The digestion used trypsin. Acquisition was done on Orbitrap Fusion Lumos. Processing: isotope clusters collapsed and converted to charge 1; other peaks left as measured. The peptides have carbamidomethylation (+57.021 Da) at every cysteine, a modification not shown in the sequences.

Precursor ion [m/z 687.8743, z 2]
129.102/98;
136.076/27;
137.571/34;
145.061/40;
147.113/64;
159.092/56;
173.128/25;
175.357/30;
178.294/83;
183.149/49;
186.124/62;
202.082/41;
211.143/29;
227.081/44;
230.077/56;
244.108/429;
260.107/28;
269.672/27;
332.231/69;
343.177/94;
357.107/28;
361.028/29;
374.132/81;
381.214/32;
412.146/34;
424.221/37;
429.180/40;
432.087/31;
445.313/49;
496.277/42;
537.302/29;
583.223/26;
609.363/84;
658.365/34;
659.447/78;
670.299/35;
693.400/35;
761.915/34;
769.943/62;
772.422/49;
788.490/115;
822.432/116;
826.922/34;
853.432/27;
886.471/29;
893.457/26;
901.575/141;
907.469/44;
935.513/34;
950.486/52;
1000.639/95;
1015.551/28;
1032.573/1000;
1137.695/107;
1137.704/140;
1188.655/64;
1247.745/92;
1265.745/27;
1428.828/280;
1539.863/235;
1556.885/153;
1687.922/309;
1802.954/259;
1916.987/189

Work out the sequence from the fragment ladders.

The precursor m/z of 687.8743 at charge 2+ translates to a neutral mass of 1373.734 Da.

From a start of water plus a proton (19.018), the y ions read from the C-terminal end:
y1 147.113: +128.095 = K
y3 424.221: +277.108 = a gap that could be N + Y
y4 537.302: +113.081 = L/I
y? 693.400: +156.098 = a gap that could be R, or G + V
y? 822.432: +129.032 = E
y? 935.513: +113.081 = L/I
y? 1032.573: +97.060 = P
y? 1188.655: +156.082 = a gap that could be R, or G + V
Last y ion to whole peptide (MH+): 186.09 = W

b series read N-terminus first; origin at a proton (1.007):
b2 244.108: +243.101 = a gap that could be D + Q, or E + N, or G + W
b3 343.177: +99.069 = V

The complement of y 1188.655 lies 57.01 from b 244.108: G

The steps fix WGVPLE[156.098 Da]L[277.108 Da]K, where a mass stands for residues that they leave open. Read L as L or I.

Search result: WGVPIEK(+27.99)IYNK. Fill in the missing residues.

- K(+27.99): calculated 156.090, observed 156.098
- YN: calculated 277.106, observed 277.108
Total: 1373.734 Da calculated, 1373.734 Da from the precursor.

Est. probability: 90%
Labelled peaks:
- 129.10: y1-H2O
- 136.08: Y immonium
- 147.11: y1
- 159.09: W immonium
- 244.11: b2
- 343.18: b3
- 424.22: y3
- 496.28: int. PIEK(+27.99)
- 537.30: y4
- 609.36: int. PIEK(+27.99)I
- 693.40: y5
- 772.42: int. PIEK(+27.99)IY
- 822.43: y6
- 935.51: y7
- 1015.55: y8-NH3
- 1032.57: y8
- 1188.66: y10